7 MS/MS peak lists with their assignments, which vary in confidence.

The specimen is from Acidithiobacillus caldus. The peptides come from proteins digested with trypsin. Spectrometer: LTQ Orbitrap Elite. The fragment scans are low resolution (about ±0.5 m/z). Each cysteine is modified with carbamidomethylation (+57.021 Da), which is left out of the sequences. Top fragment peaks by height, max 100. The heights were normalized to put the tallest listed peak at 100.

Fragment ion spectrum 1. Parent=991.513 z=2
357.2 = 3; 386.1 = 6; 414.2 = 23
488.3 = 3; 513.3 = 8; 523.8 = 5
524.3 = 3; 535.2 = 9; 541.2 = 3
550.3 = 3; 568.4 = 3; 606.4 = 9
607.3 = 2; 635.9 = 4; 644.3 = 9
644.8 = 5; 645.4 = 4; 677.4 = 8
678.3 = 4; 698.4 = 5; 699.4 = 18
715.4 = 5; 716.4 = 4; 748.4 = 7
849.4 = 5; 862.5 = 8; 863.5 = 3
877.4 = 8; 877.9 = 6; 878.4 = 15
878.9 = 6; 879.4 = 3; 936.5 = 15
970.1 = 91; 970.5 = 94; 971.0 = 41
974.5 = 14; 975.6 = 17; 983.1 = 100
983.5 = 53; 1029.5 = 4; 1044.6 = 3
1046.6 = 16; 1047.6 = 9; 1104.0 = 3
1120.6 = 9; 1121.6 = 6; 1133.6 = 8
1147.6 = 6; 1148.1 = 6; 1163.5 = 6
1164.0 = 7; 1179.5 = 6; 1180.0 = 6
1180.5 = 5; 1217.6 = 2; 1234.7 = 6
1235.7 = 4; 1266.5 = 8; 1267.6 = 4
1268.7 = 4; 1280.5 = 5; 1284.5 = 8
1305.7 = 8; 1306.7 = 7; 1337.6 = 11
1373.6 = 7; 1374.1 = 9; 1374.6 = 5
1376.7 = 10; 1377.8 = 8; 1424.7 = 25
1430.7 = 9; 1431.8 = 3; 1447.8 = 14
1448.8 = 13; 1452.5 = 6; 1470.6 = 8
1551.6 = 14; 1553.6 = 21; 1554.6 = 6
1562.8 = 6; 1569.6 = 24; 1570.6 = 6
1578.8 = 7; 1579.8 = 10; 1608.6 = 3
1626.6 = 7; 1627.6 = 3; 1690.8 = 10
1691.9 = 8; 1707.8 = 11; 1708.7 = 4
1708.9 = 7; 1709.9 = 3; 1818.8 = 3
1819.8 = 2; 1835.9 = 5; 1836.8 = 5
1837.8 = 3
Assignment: (+43.01)-RLPSAFFLASTAAAMEQK (low, 50%)
Peak annotations:
386.1: y3-H2O+
535.2: y4+
550.3: b5-H2O+
568.4: b5+
606.4: y5+
607.3: y5+ isotope
677.4: y6+
678.3: y6+ isotope
698.4: b6-NH3+
715.4: b6+
748.4: y7+
849.4: y8+
862.5: b7+
863.5: b7+ isotope
936.5: y9+
975.6: b8+
1029.5: b9-NH3+
1046.6: b9+
1047.6: b9+ isotope
1120.6: y11+
1121.6: y11+ isotope
1133.6: b10+
1217.6: b11-NH3+
1234.7: b11+
1235.7: b11+ isotope
1305.7: b12+
1306.7: b12+ isotope
1376.7: b13+
1377.8: b13+ isotope
1430.7: b14-NH3+
1431.8: b14-NH3+ isotope
1447.8: b14+
1448.8: b14+ isotope
1578.8: b15+
1690.8: b16-NH3+
1691.9: b16-NH3+ isotope
1707.8: b16+
1708.7: b16+ isotope
1818.8: b17-NH3+
1819.8: b17-NH3+ isotope
1835.9: b17+
1836.8: b17+ isotope

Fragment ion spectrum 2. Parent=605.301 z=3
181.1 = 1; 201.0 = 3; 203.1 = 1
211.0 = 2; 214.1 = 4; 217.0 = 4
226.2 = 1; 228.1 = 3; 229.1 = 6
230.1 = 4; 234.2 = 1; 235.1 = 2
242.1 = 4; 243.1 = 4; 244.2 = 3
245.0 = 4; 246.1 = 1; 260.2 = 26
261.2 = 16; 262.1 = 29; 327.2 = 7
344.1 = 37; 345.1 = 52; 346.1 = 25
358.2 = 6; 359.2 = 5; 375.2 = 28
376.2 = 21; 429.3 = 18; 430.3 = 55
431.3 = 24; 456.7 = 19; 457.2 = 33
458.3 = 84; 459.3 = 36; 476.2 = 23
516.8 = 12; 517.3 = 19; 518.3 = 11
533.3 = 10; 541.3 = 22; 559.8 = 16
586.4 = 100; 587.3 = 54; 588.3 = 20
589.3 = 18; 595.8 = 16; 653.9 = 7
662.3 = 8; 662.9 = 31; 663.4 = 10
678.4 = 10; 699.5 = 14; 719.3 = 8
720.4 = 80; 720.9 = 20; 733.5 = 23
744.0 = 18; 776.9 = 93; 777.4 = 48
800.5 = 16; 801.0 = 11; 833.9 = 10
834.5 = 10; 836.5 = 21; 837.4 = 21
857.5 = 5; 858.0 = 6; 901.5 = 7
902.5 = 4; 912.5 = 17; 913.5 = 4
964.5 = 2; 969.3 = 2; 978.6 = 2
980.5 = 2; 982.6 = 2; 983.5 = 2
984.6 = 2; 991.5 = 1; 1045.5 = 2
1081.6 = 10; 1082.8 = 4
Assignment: FNIDENPAT(-18.01)PPQYGIR (moderate, 80%)
Peak annotations:
245.0: b2-NH3+
262.1: b2+
327.2: y3-H2O+
345.1: y3+
358.2: b3-NH3+
375.2: b3+
457.2: y8++
541.3: y10++ or b10++
662.9: y12++
720.4: y13++
733.5: y6+ or b6+
776.9: y14++
833.9: y15++
901.5: b8+
902.5: b8+ isotope
1081.6: y10+ or b10+

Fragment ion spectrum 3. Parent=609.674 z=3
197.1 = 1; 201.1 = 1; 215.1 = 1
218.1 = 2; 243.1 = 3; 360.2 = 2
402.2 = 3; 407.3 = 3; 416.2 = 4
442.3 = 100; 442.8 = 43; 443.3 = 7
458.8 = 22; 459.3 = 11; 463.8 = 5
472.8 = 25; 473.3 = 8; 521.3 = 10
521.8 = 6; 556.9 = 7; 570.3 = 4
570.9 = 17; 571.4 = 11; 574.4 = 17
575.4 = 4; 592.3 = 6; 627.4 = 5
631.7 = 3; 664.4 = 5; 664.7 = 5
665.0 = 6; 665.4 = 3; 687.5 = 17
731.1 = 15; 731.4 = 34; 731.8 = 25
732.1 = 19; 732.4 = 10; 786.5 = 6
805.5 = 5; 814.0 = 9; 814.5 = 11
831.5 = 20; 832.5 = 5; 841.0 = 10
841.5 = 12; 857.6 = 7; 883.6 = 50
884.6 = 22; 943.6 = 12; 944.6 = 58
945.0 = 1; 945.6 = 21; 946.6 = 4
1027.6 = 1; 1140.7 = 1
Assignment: ISN(+0.98)IRDMLPVLEQVAK (high, 90%)
Theoretical neutral mass: 1825.9972 Da
Share of listed intensity explained: 54%
Protein: Chaperonin GroEL (groEL, A0A1E7YW66)
Protein positions: 227-242
Peak annotations:
416.2: b7++
442.3: y8++
463.8: b8-H2O++
472.8: b8++
521.3: b9++
570.9: b10++
574.4: y5+
575.4: y5+ isotope
627.4: b11++
687.5: y6+
786.5: y7+
814.0: y14++
831.5: b7+
832.5: b7+ isotope
841.0: b15++
857.6: y15++
883.6: y8+
884.6: y8+ isotope
944.6: b8+
1140.7: b10+

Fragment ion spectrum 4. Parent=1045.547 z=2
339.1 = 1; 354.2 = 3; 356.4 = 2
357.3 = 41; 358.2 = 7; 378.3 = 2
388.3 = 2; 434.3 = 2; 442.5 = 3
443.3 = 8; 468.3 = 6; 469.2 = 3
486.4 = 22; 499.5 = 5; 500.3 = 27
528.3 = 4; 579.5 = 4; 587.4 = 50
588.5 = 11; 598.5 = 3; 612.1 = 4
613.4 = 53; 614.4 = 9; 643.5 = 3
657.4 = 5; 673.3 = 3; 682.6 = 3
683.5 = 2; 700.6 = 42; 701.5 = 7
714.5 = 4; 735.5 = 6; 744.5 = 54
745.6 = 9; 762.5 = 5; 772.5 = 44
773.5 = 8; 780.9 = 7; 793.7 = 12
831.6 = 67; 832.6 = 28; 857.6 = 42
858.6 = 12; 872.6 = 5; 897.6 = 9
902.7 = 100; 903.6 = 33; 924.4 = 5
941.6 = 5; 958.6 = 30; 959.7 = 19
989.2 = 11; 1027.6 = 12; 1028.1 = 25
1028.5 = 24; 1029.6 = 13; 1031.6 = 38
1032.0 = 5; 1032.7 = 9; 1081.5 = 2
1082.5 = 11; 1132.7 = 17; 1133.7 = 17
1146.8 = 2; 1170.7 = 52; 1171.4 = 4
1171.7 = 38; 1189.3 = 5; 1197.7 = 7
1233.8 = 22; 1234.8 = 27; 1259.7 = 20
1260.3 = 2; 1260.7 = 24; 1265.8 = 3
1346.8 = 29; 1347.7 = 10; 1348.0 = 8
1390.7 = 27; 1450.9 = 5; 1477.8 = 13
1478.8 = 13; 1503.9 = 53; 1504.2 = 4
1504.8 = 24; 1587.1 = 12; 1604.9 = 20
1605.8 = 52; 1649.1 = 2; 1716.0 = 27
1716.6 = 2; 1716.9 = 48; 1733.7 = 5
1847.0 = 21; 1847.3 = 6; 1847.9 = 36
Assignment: (+43.01)-AASVAGLMITTEAMITELPK (high, 90%)
Theoretical neutral mass: 2089.0799 Da
Share of listed intensity explained: 64%
Protein: Chaperonin GroEL (groEL, A0A1E7YW66)
Protein positions: 507-526
Peak annotations:
354.2: b4-H2O+
357.3: y3+
358.2: y3+ isotope
443.3: b5+
468.3: y4-H2O+
486.4: y4+
500.3: b6+
587.4: y5+
588.5: y5+ isotope
613.4: b7+
614.4: b7+ isotope
682.6: y6-H2O+
700.6: y6+
701.5: y6+ isotope
744.5: b8+
745.6: b8+ isotope
831.6: y7+
832.6: y7+ isotope
857.6: b9+
858.6: b9+ isotope
902.7: y8+
903.6: y8+ isotope
941.6: b10-NH3+
958.6: b10+
959.7: b10+ isotope
1031.6: y9+
1132.7: y10+
1170.7: b12-H2O+
1233.8: y11+
1259.7: b13+
1346.8: y12+
1347.7: y12+ isotope
1390.7: b14+
1477.8: y13+
1478.8: y13+ isotope
1503.9: b15+
1604.9: b16+
1716.0: b17-H2O+
1847.0: b18+

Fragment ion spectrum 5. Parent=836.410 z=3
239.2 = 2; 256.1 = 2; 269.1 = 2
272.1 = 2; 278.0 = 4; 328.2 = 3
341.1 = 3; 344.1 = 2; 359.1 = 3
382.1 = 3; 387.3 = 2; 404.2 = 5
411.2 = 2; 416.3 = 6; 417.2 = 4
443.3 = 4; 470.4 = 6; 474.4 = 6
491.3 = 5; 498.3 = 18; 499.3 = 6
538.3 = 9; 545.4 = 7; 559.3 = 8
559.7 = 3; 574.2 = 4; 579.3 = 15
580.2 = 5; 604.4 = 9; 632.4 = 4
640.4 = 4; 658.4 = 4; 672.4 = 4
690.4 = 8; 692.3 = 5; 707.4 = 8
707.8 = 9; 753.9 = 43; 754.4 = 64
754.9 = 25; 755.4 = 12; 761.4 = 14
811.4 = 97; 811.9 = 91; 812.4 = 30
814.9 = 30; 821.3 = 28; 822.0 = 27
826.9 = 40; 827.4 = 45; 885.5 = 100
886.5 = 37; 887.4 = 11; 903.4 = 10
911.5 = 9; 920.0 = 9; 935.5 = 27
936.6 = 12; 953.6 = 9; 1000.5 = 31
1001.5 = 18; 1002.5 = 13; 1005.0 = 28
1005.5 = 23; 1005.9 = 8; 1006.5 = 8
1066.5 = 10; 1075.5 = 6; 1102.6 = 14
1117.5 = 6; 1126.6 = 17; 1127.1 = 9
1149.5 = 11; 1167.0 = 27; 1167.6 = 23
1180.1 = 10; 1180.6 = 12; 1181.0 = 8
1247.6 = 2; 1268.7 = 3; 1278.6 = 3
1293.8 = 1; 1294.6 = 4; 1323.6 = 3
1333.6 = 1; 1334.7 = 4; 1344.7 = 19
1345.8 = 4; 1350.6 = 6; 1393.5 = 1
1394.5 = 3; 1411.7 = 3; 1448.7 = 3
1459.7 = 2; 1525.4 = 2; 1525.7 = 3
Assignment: VRLEGNTDDRGTQ(+0.98)EYNLALGER (very low, 35%) / VRLEGNTDDRGTQEYN(+0.98)LALGER (very low, 30%) / VRLEGN(+0.98)TDDRGTQEYNLALGER (very low, 15%)
Protein: Peptidoglycan-associated lipoprotein (pal, A0A1E7YUL5)
Protein positions: 116-137
Peak annotations for the first candidate:
239.2: b2-NH3+
256.1: b2+
443.3: b8++
474.4: y4+
498.3: b4+
499.3: b4+ isotope
538.3: b5-NH3+
545.4: y5+
640.4: y6-H2O+
658.4: y6+
754.4: y13++
811.4: y14++
885.5: b8+
886.5: b8+ isotope
920.0: y16++
935.5: y8+
936.6: y8+ isotope
1000.5: b9+
1001.5: b9+ isotope
1005.5: y18++
1102.6: b20++
1126.6: y20++
1167.0: b21++
1294.6: y11+
1334.7: y12-NH3+

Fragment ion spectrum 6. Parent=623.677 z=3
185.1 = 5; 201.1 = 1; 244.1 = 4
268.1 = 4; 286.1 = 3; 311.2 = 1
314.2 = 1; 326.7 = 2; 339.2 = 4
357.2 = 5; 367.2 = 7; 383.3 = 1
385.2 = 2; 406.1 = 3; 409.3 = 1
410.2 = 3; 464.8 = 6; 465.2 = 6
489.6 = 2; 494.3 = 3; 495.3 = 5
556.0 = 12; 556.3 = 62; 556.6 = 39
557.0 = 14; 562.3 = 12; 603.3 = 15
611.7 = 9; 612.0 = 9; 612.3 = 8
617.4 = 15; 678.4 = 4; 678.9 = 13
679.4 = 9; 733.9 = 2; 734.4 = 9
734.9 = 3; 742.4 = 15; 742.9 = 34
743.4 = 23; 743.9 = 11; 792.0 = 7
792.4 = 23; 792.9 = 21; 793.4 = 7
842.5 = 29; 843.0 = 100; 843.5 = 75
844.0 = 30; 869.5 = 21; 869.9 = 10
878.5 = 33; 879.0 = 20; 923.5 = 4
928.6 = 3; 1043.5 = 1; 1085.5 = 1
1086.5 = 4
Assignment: IATVQQ(+0.98)AIDYISAHLPK (low, 60%) / IATVQ(+0.98)QAIDYISAHLPK (very low, 35%)
Protein: Acyl carrier protein (acpP, A0A1E7YRR4)
Protein positions: 63-79
Peak annotations for the first candidate:
185.1: b2+
244.1: y2+
268.1: b3-H2O+
286.1: b3+
339.2: y3-H2O+
367.2: b4-H2O+
385.2: b4+
410.2: y11+++
464.8: y8++
494.3: y4+
495.3: b5-H2O+
562.3: y15+++
678.9: y12++
733.9: y13-H2O++
742.9: y13++
792.4: y14++
843.0: y15++
869.5: y16-H2O++
878.5: y16++
923.5: b9-H2O+
928.6: y8+
1043.5: y9+
1086.5: b10-H2O+

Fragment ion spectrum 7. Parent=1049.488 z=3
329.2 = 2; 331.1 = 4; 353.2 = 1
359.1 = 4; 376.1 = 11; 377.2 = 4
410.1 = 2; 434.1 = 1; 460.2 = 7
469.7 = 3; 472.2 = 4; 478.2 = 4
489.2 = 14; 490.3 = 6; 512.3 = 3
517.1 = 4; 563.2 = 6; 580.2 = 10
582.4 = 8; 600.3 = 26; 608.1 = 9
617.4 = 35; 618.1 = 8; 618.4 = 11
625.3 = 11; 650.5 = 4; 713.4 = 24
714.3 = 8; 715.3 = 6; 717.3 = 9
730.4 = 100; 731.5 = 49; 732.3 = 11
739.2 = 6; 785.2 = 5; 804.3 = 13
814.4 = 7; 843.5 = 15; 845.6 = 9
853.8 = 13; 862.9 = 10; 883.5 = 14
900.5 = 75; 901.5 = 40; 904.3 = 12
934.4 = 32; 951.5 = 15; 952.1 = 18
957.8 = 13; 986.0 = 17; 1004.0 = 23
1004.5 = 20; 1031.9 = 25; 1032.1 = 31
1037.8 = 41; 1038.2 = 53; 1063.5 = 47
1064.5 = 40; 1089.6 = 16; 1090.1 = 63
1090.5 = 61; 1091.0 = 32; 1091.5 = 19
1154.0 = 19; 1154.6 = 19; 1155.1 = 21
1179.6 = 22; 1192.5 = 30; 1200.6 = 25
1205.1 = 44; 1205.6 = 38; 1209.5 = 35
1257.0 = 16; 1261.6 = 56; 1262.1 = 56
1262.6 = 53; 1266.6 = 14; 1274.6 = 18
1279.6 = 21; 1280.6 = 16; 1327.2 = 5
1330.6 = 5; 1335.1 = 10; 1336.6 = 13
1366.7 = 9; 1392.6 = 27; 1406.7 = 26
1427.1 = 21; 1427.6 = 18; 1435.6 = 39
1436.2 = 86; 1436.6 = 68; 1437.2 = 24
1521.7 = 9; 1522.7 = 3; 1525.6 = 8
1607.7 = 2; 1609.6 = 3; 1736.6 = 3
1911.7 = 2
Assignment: FESNFNTQATNRN(-17.03)TDGSTDYGILQINSR (very low, 35%) / FESNFNTQATN(-17.03)RNTDGSTDYGILQINSR (very low, 20%)
Peak annotations for the first candidate:
359.1: y3-NH3+
376.1: y3+
377.2: y3+ isotope
460.2: b4-H2O+
472.2: y4-NH3+
478.2: b4+
489.2: y4+
490.3: y4+ isotope
600.3: y5-NH3+
608.1: b5-NH3+
617.4: y5+
625.3: b5+
713.4: y6-NH3+
714.3: y6-NH3+ isotope
730.4: y6+
731.5: y6+ isotope
739.2: b6+
843.5: y7+
853.8: b15-NH3++ or b15-H2O++
883.5: y8-NH3+
900.5: y8+
901.5: y8+ isotope
934.4: b17++
951.5: b8-NH3+ or y26-H2O+++
957.8: y26+++
1004.0: y18++
1063.5: y9+
1064.5: y9+ isotope
1090.1: y20++
1154.0: y21++
1209.5: b22++
1261.6: y23++
1279.6: y11+
1280.6: y11+ isotope
1335.1: y24++
1366.7: y12+
1392.6: b12-H2O+ or y25++
1406.7: y13-NH3+
1436.2: y26++
1521.7: y14-NH3+
1522.7: y14-NH3+ isotope
1736.6: y16+